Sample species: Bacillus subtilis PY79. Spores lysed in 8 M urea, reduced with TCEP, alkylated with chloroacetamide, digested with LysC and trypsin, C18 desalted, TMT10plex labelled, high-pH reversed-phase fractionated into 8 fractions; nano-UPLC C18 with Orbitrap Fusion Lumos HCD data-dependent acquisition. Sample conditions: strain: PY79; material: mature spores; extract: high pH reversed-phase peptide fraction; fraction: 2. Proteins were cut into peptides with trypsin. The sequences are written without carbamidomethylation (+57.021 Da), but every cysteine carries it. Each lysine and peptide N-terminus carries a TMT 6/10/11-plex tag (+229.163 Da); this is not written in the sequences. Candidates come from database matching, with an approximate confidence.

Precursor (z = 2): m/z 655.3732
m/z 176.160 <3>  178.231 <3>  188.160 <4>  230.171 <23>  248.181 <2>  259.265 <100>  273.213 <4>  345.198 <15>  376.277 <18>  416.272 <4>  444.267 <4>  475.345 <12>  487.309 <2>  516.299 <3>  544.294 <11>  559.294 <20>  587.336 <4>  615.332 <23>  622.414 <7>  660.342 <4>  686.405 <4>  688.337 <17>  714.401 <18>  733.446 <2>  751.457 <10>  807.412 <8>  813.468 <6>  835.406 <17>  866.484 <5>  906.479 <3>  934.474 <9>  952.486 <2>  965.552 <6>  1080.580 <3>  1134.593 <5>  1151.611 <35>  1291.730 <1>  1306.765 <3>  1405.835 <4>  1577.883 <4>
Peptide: DVDEFVK
How sure: secure
Modifications: only the fixed ones | Chemical formula: C54[13C]8H98N10[15N]2O18 | Calculated monoisotopic mass: 1308.7331 Da | Error: -1.0 ppm | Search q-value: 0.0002 | Source protein: Aspartate aminotransferase (aspB, P53001) | Residues: 339-345 | Observed mass: 1308.732 Da | Order taken from the database: none
Annotation:
m/z 176.160 <3> [unassigned]  178.231 <3> [unassigned]  188.160 <4> [unassigned]  230.171 <23> [cleaved tag]  248.181 <2> [unassigned]  259.265 <100> [unassigned]  273.213 <4> [unassigned]  345.198 <15> [b_1]  376.277 <18> [y_1]  416.272 <4> [a_2]  444.267 <4> [b_2]  475.345 <12> [y_2]  487.309 <2> [unassigned]  516.299 <3> [unassigned]  544.294 <11> [unassigned]  559.294 <20> [b_3]  587.336 <4> [unassigned]  615.332 <23> [unassigned]  622.414 <7> [y_3]  660.342 <4> [a_4]  686.405 <4> [unassigned]  688.337 <17> [b_4]  714.401 <18> [unassigned]  733.446 <2> [y_4-18]  751.457 <10> [y_4]  807.412 <8> [a_5]  813.468 <6> [unassigned]  835.406 <17> [b_5]  866.484 <5> [y_5]  906.479 <3> [a_6]  934.474 <9> [b_6]  952.486 <2> [unassigned]  965.552 <6> [y_6]  1080.580 <3> [unassigned]  1134.593 <5> [unassigned]  1151.611 <35> [unassigned]  1291.730 <1> [unassigned]  1306.765 <3> [unassigned]  1405.835 <4> [unassigned]  1577.883 <4> [unassigned]
Likely interfering peptide: AGGEAVVVQGDVTKEEDVK [z=4] - b_4 544.294, b_5 615.332, b_6 714.401, b_7 813.468, y_7 1306.765, y_8 1405.835, y_10 1577.883